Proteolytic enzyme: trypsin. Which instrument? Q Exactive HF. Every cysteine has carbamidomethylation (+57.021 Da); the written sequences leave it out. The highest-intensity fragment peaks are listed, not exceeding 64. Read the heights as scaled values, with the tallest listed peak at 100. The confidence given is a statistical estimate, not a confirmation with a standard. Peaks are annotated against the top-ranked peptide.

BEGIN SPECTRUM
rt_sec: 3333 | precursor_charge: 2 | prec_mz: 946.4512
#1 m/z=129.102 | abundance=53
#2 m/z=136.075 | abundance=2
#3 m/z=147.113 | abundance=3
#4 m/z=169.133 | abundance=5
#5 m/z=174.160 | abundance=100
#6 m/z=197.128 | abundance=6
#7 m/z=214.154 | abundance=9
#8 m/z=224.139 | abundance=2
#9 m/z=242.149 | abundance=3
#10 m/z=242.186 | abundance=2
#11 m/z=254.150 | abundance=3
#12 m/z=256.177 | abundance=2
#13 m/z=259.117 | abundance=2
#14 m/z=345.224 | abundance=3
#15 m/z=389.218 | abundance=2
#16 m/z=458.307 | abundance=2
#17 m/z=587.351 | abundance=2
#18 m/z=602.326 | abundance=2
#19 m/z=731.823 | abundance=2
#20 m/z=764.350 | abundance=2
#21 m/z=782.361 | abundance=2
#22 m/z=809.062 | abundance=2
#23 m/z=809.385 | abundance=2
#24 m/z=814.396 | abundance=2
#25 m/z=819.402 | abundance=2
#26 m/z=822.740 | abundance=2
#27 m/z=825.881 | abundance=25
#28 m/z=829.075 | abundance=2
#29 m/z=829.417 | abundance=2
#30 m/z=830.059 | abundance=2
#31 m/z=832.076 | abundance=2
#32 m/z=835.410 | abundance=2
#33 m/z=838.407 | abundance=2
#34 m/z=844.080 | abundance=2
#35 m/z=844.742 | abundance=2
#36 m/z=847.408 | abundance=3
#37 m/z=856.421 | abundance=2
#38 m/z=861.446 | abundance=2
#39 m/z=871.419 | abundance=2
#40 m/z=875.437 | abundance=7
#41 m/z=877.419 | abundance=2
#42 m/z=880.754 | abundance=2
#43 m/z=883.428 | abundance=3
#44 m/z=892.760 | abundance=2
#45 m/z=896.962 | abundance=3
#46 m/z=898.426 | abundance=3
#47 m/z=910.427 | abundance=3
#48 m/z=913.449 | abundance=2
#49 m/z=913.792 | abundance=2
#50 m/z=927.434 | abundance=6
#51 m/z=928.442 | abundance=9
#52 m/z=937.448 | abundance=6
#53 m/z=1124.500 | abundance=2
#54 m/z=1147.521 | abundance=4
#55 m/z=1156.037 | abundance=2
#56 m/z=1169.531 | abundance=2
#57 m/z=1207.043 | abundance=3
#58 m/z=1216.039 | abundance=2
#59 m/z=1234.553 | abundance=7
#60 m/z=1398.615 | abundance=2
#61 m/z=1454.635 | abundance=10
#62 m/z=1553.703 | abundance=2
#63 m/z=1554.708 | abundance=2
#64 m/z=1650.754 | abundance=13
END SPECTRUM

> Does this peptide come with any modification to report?
No, none to report.

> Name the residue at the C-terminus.
Alanine, written A.

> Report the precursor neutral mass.
Multiplying (m/z − 1.00728) by 2 gives a neutral mass of 1890.888 Da.

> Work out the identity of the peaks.
136.075 imm Y; 214.154 a_2; 224.139 b_2-H2O; 242.149 b_2; 254.150 internal PVG; 345.224 y_3; 458.307 y_4; 587.351 y_5; 825.881 y_15^2; 928.442 b_9-H2O; 937.448 p-H2O^2; 1147.521 y_10; 1234.553 y_11; 1454.635 y_13; 1553.703 y_14; 1554.708 y_14+i; 1650.754 y_15

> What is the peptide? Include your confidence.
QIPVGYSSNDDEEIRVA (0.99)

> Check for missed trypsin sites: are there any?
Number missed: 1, directly after R15.

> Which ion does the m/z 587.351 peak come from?
The peak at m/z 587.351 belongs to y_5, i.e. the last 5 residues (EIRVA), charge 1+.

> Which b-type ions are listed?
b2.